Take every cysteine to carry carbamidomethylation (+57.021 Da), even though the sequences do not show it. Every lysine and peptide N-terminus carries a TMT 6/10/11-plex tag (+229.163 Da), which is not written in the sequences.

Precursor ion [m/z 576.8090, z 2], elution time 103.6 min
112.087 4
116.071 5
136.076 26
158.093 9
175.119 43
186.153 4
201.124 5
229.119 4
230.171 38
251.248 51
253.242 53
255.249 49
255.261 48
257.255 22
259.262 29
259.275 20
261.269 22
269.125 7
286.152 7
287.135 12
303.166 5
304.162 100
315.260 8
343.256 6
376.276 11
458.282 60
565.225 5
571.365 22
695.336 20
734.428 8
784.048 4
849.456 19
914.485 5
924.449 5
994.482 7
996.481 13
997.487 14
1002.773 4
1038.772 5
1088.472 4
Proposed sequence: LDIYDER
Assignment confidence: 0.50
Close rivals: IDLYDER - 0.50
Neutral mass: 1151.603 Da
Labelled peaks for the leading candidate: immonium R-NH3 at 112.087 | immonium Y at 136.076 | y1-NH3 at 158.093 | y1 at 175.119 | int DI-CO at 201.124 | int DI at 229.119 | tag ion at 230.171 | y2-H2O at 286.152 | y2-NH3 at 287.135 | y2 at 304.162 | a1 at 315.260 | b1 at 343.256 | b2 at 458.282 | y4-NH3 at 565.225 | b3 at 571.365 | y5 at 695.336 | b4 at 734.428 | b5 at 849.456

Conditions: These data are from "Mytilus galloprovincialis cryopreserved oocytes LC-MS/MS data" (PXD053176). The sample was sourced from Mytilus galloprovincialis. Experimental condition: material: oocytes; multiplexed conditions: seawater control, DMSO 1.5 M, ethylene glycol 1.5 M, each cryoprotectant with flash freezing or monitored slow freezing; fraction: 2. The digestion used trypsin. The mass spectrometer was LTQ Orbitrap Elite.